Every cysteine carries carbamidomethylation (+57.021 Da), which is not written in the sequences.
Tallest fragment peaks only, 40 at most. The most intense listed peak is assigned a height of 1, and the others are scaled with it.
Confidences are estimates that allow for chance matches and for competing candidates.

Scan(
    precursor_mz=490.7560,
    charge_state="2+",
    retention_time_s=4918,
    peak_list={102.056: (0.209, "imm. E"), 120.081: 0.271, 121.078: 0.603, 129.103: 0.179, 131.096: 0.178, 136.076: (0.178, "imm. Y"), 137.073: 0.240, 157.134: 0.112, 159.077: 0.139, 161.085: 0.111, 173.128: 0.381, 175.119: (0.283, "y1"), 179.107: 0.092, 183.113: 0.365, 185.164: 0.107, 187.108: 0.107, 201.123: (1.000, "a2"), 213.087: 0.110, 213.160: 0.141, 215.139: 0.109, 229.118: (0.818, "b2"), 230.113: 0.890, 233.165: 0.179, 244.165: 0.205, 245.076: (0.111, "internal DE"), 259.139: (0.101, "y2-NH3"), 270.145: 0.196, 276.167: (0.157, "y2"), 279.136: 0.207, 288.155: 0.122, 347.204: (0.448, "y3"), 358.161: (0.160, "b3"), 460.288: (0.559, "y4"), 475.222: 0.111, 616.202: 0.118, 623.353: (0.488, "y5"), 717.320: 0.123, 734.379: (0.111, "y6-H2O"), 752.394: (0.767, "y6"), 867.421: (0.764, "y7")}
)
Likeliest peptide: LDEYLATR
Match probability: 0.99
Other possibilities: none close
Formula: C43H69N11O15; Calculated mass: 979.4975 Da; Explained intensity: 53%; Backbone bonds with an ion: 7 of 7; Protein match: Translation elongation factor EF1B beta/delta subunit guanine nucleotide exchange domain-containing protein (LOC112287604, A9T0G3); Location: 16-23; Taxon: Physcomitrium patens; Neutral mass: 979.497 Da

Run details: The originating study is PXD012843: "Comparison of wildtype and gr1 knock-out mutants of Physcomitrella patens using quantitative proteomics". organism=Physcomitrium patens. Digestion of the proteins employed trypsin. Fragmentation by HCD; spectra measured on Q Exactive.